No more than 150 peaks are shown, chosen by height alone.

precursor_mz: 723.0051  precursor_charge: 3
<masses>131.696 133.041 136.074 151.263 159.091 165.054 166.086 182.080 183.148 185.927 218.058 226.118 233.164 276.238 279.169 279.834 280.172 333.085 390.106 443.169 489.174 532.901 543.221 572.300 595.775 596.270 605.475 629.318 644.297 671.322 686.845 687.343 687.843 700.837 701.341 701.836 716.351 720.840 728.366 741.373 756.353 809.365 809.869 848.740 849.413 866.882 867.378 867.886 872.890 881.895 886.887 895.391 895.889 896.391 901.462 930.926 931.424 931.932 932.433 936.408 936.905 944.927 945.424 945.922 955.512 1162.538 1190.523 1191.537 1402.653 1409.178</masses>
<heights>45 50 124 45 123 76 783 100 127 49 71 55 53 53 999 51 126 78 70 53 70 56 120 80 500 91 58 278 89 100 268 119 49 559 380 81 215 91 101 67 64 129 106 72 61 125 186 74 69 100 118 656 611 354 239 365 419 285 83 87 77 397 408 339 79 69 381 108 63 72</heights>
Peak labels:
  166.086 y_1
  279.169 y_2
  629.318 b_5
  716.351 b_6
  901.462 b_8
  1190.523 b_10
  595.775 b_10 2+
  644.297 b_11 2+
  700.837 b_12 2+
  809.365 b_14 2+
  866.882 b_15 2+
  895.391 b_16 2+
  944.927 b_17 2+
  756.353 b_7-NH3
  720.840 b_13-NH3 2+
  886.887 b_16-NH3 2+
  936.408 b_17-NH3 2+
  1162.538 a_10
  218.058 int. GC(cam)
  333.085 int. GC(cam)D
  390.106 int. GC(cam)DG
  543.221 int. PIGC(cam)D
  133.041 immonium C(cam)
  280.172 y_2 13C
  701.341 b_12 2+ 13C
  701.836 b_12 2+ 13C2
  809.869 b_14 2+ 13C
  867.378 b_15 2+ 13C
  867.886 b_15 2+ 13C2
  895.889 b_16 2+ 13C
  896.391 b_16 2+ 13C2
  936.905 b_17-NH3 2+ 13C
  945.424 b_17 2+ 13C
  945.922 b_17 2+ 13C2
  1191.537 b_10 13C
Ranked matches:
1. (cam)-RGVC(cam)VSGKC(cam)EPIGC(cam)DGVLF: 30%
2. RGVC(cam)VSGK(cam)C(cam)EPIGC(cam)DGVLF: 15%
The peaks do not settle the modification site.
Neutral mass: 2165.993 Da

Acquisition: The sample is from Mus musculus. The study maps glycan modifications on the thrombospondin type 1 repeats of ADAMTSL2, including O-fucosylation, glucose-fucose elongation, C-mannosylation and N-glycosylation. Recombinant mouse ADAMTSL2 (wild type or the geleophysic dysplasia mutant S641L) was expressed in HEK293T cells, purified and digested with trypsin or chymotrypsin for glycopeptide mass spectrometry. The peptides result from digestion with chymotrypsin. Which instrument and fragmentation? Q Exactive and HCD.